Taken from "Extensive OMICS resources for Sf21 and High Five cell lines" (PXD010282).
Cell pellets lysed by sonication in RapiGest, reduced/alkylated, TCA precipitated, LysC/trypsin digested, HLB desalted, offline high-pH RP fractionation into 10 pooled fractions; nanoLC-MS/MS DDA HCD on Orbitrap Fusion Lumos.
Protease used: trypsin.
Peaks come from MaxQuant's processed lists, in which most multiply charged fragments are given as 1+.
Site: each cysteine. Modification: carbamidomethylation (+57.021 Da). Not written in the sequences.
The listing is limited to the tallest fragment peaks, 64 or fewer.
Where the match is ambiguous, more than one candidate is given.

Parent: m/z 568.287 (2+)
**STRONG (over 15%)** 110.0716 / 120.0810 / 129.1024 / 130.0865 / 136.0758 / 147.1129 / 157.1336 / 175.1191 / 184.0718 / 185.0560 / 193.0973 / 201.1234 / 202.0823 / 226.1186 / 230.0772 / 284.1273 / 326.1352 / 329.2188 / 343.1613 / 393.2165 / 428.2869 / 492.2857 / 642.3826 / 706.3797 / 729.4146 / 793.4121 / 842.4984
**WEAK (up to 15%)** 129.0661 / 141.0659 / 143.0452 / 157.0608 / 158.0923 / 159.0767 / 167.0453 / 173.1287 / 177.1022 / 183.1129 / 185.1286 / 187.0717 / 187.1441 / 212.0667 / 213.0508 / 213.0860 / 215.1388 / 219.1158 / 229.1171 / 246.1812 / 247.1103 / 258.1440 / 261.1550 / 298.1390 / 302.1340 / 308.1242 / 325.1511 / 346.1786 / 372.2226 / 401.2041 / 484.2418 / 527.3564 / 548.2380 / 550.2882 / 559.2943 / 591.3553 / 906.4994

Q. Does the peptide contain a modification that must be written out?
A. Yes, specifically oxidation on M8.

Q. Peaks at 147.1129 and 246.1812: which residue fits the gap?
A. The interval measures 99.0683 and matches valine (V), residue mass 99.0684.

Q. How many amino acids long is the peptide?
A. Its length is 10 residues.

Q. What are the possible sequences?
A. NDLSDVVM(+15.99)VK
Confidence: 99%

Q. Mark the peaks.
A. y_1-18 at 129.1024, y_1-17 at 130.0865, y_1 at 147.1129, a_2 at 202.0823, b_2-18 at 212.0667, b_2-17 at 213.0508, b_2 at 230.0772, y_2 at 246.1812, internal SDV at 302.1340, b_3-18 at 325.1511, b_3-17 at 326.1352, y_3-64 at 329.2188, b_3 at 343.1613, internal VVM(+15.99) at 346.1786, y_3 at 393.2165, internal SDVV at 401.2041, y_4-64 at 428.2869, y_4 at 492.2857, y_5-64 at 527.3564, y_5 at 591.3553, y_6-64 at 642.3826, y_6 at 706.3797, y_7-64 at 729.4146, y_7 at 793.4121, y_8-64 at 842.4984, y_8 at 906.4994

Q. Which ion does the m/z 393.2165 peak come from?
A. Assignment for m/z 393.2165: y_3, i.e. the last 3 residues (MVK), charge 1+.

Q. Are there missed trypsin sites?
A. No missed sites.

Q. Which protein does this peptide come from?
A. Proton-coupled amino acid transporter-like protein CG1139 isoform X1 (LOC118268686, A0A9R0D3U9, Spodoptera frugiperda), residues 40 to 49 (not unique: other genes encoding it, 2).